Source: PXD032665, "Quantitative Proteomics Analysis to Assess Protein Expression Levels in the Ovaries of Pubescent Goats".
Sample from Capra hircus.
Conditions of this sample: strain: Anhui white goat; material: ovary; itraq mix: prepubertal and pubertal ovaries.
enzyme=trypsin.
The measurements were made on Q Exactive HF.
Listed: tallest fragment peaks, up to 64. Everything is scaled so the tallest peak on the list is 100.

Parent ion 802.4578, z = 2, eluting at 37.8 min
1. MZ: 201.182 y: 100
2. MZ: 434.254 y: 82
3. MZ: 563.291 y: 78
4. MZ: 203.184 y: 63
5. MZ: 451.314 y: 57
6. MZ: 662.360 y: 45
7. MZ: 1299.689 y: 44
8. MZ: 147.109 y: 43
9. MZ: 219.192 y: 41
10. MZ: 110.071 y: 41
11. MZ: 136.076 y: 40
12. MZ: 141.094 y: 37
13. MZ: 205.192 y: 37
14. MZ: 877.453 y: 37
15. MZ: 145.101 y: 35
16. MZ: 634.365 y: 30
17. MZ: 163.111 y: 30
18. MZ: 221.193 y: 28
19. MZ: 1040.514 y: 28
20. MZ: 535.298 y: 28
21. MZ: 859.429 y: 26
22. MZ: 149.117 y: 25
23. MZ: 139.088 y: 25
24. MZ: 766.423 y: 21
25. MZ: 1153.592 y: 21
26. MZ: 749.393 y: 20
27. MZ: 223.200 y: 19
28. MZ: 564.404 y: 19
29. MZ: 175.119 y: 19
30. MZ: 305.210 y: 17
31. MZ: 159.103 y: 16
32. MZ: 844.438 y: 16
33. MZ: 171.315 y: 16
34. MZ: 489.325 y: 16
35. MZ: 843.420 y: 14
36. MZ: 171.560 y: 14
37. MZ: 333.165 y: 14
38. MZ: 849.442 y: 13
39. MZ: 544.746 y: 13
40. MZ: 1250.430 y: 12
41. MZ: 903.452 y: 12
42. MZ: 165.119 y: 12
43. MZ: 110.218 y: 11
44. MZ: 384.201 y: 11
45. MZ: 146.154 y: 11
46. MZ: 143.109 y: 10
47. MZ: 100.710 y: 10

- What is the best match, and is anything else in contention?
  [iTRAQ8plex]-EEVSQYLK[iTRAQ8plex] (99%)

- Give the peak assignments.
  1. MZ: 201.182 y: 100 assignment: ?
2. MZ: 434.254 y: 82 assignment: b(1)
3. MZ: 563.291 y: 78 assignment: b(2)
4. MZ: 203.184 y: 63 assignment: ?
5. MZ: 451.314 y: 57 assignment: y(1)
6. MZ: 662.360 y: 45 assignment: b(3)
7. MZ: 1299.689 y: 44 assignment: ?
8. MZ: 147.109 y: 43 assignment: ?
9. MZ: 219.192 y: 41 assignment: ?
10. MZ: 110.071 y: 41 assignment: ?
11. MZ: 136.076 y: 40 assignment: Imm-Y
12. MZ: 141.094 y: 37 assignment: ?
13. MZ: 205.192 y: 37 assignment: ?
14. MZ: 877.453 y: 37 assignment: b(5)
15. MZ: 145.101 y: 35 assignment: ?
16. MZ: 634.365 y: 30 assignment: a(3)
17. MZ: 163.111 y: 30 assignment: ?
18. MZ: 221.193 y: 28 assignment: ?
19. MZ: 1040.514 y: 28 assignment: b(6)
20. MZ: 535.298 y: 28 assignment: a(2)
21. MZ: 859.429 y: 26 assignment: b(5)-H2O
22. MZ: 149.117 y: 25 assignment: ?
23. MZ: 139.088 y: 25 assignment: ?
24. MZ: 766.423 y: 21 assignment: ?
25. MZ: 1153.592 y: 21 assignment: b(7)
26. MZ: 749.393 y: 20 assignment: b(4)
27. MZ: 223.200 y: 19 assignment: ?
28. MZ: 564.404 y: 19 assignment: y(2)
29. MZ: 175.119 y: 19 assignment: ?
30. MZ: 305.210 y: 17 assignment: tag ion
31. MZ: 159.103 y: 16 assignment: ?
32. MZ: 844.438 y: 16 assignment: ?
33. MZ: 171.315 y: 16 assignment: ?
34. MZ: 489.325 y: 16 assignment: ?
35. MZ: 843.420 y: 14 assignment: ?
36. MZ: 171.560 y: 14 assignment: ?
37. MZ: 333.165 y: 14 assignment: ?
38. MZ: 849.442 y: 13 assignment: ?
39. MZ: 544.746 y: 13 assignment: ?
40. MZ: 1250.430 y: 12 assignment: ?
41. MZ: 903.452 y: 12 assignment: ?
42. MZ: 165.119 y: 12 assignment: ?
43. MZ: 110.218 y: 11 assignment: ?
44. MZ: 384.201 y: 11 assignment: ?
45. MZ: 146.154 y: 11 assignment: ?
46. MZ: 143.109 y: 10 assignment: ?
47. MZ: 100.710 y: 10 assignment: ?